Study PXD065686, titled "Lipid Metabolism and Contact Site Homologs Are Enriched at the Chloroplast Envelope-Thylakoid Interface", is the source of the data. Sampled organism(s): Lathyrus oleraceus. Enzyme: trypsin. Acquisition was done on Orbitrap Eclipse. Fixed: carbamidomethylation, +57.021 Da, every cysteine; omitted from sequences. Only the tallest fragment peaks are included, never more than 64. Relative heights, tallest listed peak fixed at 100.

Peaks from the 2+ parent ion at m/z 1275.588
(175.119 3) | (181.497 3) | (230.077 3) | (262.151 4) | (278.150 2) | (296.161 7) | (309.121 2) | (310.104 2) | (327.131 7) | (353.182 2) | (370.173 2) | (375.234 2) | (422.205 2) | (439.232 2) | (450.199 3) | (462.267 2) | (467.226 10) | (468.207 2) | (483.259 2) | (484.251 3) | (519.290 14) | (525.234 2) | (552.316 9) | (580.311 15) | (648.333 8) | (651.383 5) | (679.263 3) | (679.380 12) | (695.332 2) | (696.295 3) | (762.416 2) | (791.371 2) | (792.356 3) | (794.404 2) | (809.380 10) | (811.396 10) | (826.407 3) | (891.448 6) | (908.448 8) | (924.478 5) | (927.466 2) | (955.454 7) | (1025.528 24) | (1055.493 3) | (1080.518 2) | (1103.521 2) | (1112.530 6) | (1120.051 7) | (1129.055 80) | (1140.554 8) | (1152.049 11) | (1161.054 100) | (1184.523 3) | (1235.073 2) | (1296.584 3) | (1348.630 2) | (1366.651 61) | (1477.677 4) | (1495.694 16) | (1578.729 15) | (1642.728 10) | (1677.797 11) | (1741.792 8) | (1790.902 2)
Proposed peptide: NDPPTGNIVM[Oxidation]EPEDTLYEGSISR - 99%
PTMs: oxidation on M10; Molecular formula: C107H168N28O42S; Theoretical neutral mass: 2549.1592 Da; Protein match: NAD(P)-binding domain-containing protein (KIW84_041239, A0A9D4X7J3); Location: 225-247; Neutral mass: 2549.161 Da
Identified fragments: y21²⁺ (1161.054) | y21-CH4SO²⁺ (1129.055) | y12 (1366.651) | y9 (1025.528) | y13 (1495.694) | y14-CH4SO (1578.729) | PPTGNI internal (580.311) | y5 (519.290) | y15-CH4SO (1677.797) | y21-H2O²⁺ (1152.049) | y7 (811.396) | b8 (809.380) | PPTGN internal (467.226) | y14 (1642.728) | y15 (1741.792) | y10 (1140.554) | y6 (648.333) | b9 (908.448) | PPT internal (296.161) | b3 (327.131) | y20²⁺ (1112.530) | y8 (924.478) | y2 (262.151) | y13-H2O (1477.677) | b7-NH3 (679.263) | b8-NH3 (792.356) | b10 (1055.493) | b2 (230.077) | y1 (175.119) | b7 (696.295) | b11 (1184.523) | PTGN internal (370.173) | y20-H2O²⁺ (1103.521) | y12-H2O (1348.630) | b8-H2O (791.371) | y4 (462.267) | PPTG internal (353.182) | PTGNI internal (483.259) | b3-NH3 (310.104) | y3 (375.234) | b3-H2O (309.121) | PPT-H2O internal (278.150) | b5 (525.234)